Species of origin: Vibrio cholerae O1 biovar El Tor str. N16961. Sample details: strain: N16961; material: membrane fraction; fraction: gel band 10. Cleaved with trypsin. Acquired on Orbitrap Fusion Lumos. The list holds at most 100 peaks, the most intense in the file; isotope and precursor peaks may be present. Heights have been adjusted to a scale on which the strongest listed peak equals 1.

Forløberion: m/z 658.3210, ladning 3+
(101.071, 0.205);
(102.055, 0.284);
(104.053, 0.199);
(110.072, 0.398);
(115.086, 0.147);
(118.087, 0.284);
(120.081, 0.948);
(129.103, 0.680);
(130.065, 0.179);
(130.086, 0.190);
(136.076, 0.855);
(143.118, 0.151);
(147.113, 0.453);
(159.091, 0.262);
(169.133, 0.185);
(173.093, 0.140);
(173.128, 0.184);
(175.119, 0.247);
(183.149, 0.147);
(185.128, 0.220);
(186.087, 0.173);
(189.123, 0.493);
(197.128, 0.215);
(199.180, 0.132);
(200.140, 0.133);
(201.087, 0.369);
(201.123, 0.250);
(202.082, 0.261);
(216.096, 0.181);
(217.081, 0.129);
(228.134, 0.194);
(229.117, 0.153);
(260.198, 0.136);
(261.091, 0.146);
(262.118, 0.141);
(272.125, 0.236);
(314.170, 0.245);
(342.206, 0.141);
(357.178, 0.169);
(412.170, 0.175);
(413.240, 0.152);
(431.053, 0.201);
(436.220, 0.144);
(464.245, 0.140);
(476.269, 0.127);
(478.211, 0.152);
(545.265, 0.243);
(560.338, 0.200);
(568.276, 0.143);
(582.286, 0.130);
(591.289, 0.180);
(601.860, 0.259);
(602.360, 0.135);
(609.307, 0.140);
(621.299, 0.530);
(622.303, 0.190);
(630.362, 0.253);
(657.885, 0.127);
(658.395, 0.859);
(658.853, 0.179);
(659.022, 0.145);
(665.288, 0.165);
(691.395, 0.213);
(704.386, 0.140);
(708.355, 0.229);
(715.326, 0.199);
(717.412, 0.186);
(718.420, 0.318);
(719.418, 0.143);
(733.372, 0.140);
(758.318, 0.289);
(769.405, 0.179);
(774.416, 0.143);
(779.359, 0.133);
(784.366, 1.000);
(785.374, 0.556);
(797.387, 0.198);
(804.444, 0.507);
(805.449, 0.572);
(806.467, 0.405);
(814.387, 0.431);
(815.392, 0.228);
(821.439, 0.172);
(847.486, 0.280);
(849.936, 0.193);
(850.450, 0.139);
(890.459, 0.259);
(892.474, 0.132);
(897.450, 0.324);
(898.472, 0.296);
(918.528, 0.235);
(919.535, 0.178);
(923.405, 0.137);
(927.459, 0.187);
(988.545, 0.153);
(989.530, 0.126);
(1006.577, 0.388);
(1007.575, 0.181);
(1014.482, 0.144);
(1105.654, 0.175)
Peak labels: [(101.071, "Imm-Q"), (102.055, "a1"), (104.053, "Imm-M"), (120.081, "Imm-F"), (129.103, "y1-H2O"), (130.086, "y1-NH3"), (136.076, "Imm-Y"), (147.113, "y1"), (159.091, "Imm-W"), (186.087, "int(GAG)"), (357.178, "int(AGLD)"), (436.220, "y4"), (478.211, "int(WSFG)"), (621.299, "y6"), (622.303, "y6 13C"), (784.366, "y7"), (785.374, "y7 13C"), (897.450, "y8")]
Putative IDs: {"EWSFGAGLDLIYGQGTMK": "highly likely, 90%"}
Modified residues: none | Chemical formula: C90H133N21O27S | Intensity explained: 29% | Bonds covered: 5 of 17 | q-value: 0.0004 | Protein: Long-chain fatty acid transport protein (VC_1043, Q9KT62) | Position in protein: 170-187 | Precursor neutral mass: 1971.941 Da | Residues the ladder does not order: E1-L10, G13-Q14, G15-M17
Looks chimeric with: FNSFINESLLSGAIDTLK (3+), giving y2 260.198, b2 262.118, y4 476.269, b5 609.307, y7 717.412, y8 804.444